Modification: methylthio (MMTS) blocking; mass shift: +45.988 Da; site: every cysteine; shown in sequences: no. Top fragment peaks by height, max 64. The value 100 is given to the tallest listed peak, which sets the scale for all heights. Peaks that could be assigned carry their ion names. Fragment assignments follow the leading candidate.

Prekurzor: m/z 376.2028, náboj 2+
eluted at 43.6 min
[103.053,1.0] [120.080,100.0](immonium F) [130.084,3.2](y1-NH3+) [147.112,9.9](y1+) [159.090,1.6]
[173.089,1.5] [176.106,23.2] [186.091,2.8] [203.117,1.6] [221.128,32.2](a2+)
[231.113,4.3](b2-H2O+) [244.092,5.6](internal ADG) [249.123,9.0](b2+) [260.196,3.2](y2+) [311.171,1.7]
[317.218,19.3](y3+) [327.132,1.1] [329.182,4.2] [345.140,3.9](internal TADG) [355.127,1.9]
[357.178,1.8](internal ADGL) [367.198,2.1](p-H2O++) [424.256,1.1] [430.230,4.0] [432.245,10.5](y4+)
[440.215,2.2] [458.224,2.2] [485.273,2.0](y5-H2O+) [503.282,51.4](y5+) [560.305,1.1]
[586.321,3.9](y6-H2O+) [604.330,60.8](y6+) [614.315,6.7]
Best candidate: FTADGLK
Chance of being right: 99%
Other contenders: none
Mods: none | Calculated mass: 750.3912 Da | From protein: protein disulfide-isomerase (HPBE_LOCUS6202, A0A183FHF8) | Residues: 256-262 | Protein's organism: Heligmosomoides polygyrus | Order taken from the database: none

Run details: The sample derives from Heligmosomoides polygyrus bakeri. Sample conditions: material: excretory-secretory products; time: L4 stage (6 days post infection). Protein cleavage by trypsin. Acquisition was done on LTQ Orbitrap Elite.